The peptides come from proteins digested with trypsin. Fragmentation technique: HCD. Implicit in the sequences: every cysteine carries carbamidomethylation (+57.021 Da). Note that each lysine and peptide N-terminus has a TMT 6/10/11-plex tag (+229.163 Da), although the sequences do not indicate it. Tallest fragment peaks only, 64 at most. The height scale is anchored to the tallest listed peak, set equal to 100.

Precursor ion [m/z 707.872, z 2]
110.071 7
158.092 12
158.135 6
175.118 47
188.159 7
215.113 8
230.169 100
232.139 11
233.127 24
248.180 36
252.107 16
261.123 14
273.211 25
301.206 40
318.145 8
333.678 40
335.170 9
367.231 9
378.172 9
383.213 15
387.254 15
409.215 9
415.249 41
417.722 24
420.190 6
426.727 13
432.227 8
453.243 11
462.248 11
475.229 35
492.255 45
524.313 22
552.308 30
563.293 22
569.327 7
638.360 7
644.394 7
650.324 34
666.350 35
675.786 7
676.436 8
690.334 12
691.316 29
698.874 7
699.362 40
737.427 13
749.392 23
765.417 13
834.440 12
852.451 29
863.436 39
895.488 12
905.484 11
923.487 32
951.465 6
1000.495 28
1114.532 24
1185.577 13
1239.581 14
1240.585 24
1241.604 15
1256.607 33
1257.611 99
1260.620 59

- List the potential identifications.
  ANHNVSAPYGR, probability 99%

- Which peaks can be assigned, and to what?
  175.118 is y1, 232.139 is y2, 492.255 is y4, 563.293 is y5, 650.324 is y6, 749.392 is y7, 863.436 is y8, 1000.495 is y9, 1114.532 is y10, 301.206 is b1, 415.249 is b2, 552.308 is b3, 666.350 is b4, 765.417 is b5, 383.213 is b5++, 852.451 is b6, 426.727 is b6++, 923.487 is b7, 462.248 is b7++, 158.092 is y1-NH3, 215.113 is y2-NH3, 378.172 is y3-NH3, 475.229 is y4-NH3, 834.440 is b6-H2O, 417.722 is b6-H2O++, 905.484 is b7-H2O, 453.243 is b7-H2O++, 273.211 is a1, 387.254 is a2, 524.313 is a3, 638.360 is a4, 737.427 is a5, 895.488 is a7, 699.362 is precursor-NH3++, 233.127 is PY-CO internal, 252.107 is NH internal, 261.123 is PY internal, 318.145 is PYG internal, 110.071 is imm H, 230.169 is tag ion

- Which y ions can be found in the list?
  y1, y2, y4, y5, y6, y7, y8, y9 and y10.

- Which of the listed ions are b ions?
  b1, b2, b3, b4, b5, b6 and b7.

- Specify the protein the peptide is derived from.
  Cytoplasmic FMR1-interacting protein 1 (CYFIP1, Q7L576, Homo sapiens), residues 828 to 838 (shared; other genes: 3).

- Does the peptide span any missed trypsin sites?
  Missed sites: 0.